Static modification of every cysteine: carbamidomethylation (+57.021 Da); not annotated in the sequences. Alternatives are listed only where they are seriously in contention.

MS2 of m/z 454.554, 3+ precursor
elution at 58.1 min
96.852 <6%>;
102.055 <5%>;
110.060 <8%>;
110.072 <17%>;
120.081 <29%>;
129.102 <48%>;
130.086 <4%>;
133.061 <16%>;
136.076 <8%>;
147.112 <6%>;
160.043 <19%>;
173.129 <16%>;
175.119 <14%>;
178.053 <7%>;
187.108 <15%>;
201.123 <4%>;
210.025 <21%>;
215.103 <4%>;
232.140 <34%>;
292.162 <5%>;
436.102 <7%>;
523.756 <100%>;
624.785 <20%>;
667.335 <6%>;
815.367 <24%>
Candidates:
1. LSDPMIRDSDGR - strong
Modifications: none | Chemical formula: C54H92N18O21S | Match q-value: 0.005 | Measured neutral mass: 1360.640 Da | Stretches of unproven order: P4-D10
Identified fragments:
a2: 173.129
y1: 175.119
b2: 201.123
y2: 232.140
y9^2: 523.756
y11^2: 624.785

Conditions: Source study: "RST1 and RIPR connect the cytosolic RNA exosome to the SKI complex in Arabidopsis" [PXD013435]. The sample comes from Arabidopsis thaliana. Co-immunoprecipitation proteomics in Arabidopsis flower buds to identify partners of the cytosolic RNA exosome. GFP-tagged RST1, RIPR, RRP41, RRP45B/CER7 and RRP45A were used as baits, compared with control IPs (wild type or free GFP with anti-GFP antibodies, and anti-HA IPs). Proteolysis: trypsin. Recorded on Q Exactive.